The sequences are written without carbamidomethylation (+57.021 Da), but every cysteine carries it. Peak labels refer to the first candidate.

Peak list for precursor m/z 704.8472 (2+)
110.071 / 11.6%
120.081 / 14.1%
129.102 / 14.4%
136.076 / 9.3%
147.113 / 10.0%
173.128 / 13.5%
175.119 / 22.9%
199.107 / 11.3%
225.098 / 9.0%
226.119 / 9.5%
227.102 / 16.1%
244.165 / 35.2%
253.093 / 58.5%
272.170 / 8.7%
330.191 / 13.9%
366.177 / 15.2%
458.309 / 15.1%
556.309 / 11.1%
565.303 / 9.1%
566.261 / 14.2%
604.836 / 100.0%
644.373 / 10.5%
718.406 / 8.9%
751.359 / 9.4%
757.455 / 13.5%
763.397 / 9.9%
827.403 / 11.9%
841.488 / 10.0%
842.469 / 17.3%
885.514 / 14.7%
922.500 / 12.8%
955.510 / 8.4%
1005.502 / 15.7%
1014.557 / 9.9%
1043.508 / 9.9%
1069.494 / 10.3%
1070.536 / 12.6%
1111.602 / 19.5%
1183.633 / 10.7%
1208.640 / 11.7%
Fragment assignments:
mz,ion
147.113,y1
244.165,y2
1043.508,y9
253.093,b2
366.177,b3
566.261,b5
129.102,y1-18
225.098,a2
110.071,imm(H)
Match: DHIEAIANWDPK
Posterior probability: 90%
Alternatives: none
Molecular formula: C63H93N17O20
Calculated mass: 1407.6783 Da
Protein match: Aconitate hydratase A (acn, O53166)
Position in protein: 59-70
Order taken from the database: D1-H2, E4-A5, I6-D10
Apparently also in the isolation window: TVPPEQIADLAVR (2+, m/z 704.89): y1 175.119, y4 458.309, y6 644.373, y7 757.455, y8 885.514, y9 1014.557, y10 1111.602

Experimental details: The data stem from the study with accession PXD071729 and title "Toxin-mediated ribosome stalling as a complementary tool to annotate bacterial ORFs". Species sampled: Mycobacterium tuberculosis H37Rv. The digestion used trypsin. The instrument in this experiment was Orbitrap Eclipse.